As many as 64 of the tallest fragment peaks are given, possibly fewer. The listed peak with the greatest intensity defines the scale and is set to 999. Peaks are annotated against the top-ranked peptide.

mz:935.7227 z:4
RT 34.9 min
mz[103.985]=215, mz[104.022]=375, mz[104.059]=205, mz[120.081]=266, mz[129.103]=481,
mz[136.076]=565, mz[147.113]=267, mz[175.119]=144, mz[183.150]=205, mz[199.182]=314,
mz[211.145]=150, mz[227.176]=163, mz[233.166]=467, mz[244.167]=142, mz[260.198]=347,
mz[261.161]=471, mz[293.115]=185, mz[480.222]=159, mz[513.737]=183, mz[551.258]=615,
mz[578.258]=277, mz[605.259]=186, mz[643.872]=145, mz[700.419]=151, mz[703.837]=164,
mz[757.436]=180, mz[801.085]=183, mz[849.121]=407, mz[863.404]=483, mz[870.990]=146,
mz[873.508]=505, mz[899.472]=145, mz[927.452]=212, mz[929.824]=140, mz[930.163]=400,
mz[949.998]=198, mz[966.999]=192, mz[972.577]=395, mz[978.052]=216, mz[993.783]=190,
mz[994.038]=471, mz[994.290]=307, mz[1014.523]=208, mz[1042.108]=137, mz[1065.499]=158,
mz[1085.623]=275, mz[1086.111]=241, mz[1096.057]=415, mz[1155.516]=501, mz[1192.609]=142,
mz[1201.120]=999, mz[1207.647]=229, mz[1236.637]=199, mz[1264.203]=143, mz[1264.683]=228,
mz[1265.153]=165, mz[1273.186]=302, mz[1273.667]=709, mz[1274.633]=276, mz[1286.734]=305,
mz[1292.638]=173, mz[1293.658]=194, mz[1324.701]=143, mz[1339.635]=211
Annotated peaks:
175.119 y1 +R
899.472 y16++
949.998 y17++ +T
1014.523 y18++ +E
1096.057 y19++ +Y
1201.120 y21++ +PI
801.085 y21+++
1236.637 y22++ +A
480.222 b4
551.258 b5 +A
863.404 b8 +PSQ
513.737 b9++ +Y
1155.516 b10 +E
578.258 b10++
1339.635 b12 +IA
1192.609 y21-NH3++
605.259 int PSQYE
136.076 Y immonium
Candidate: HNEVAPSQYEIAPIYETGNLATDHNQIIMTTLR (90%)
Formula: C163H255N45O54S; Precursor mass error: +8.2 ppm; Share of listed intensity explained: 32%; Cleavages seen: 12 of 32; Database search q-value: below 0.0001; Protein match: Glutamine synthetase, type III (glnN, Q72CM5); Residues: 293-325; Protein's organism: Nitratidesulfovibrio vulgaris; Neutral mass: 3738.862 Da; Order not fixed by the main ion series: H1-V4, P6-Q8, P13-I14, G18-L32
Further peaks fit a co-eluting peptide: FLMDESKDVNINIGEKVSVLNAEIK (3+), giving y1 147.113, y2 260.198, b2 261.161, y8 873.508, y9 972.577, b9 1065.499, y12 1286.734

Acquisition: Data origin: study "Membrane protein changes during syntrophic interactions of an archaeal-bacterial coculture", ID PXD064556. The study covers Nitratidesulfovibrio vulgaris str. Hildenborough and Methanococcus maripaludis S2. The sample: material: whole cells; medium: CCMA medium, anaerobic, 37 °C; time: stationary phase. Protease used: trypsin. Mass spectrometer: Orbitrap Exploris 480. Fragmentation method: HCD.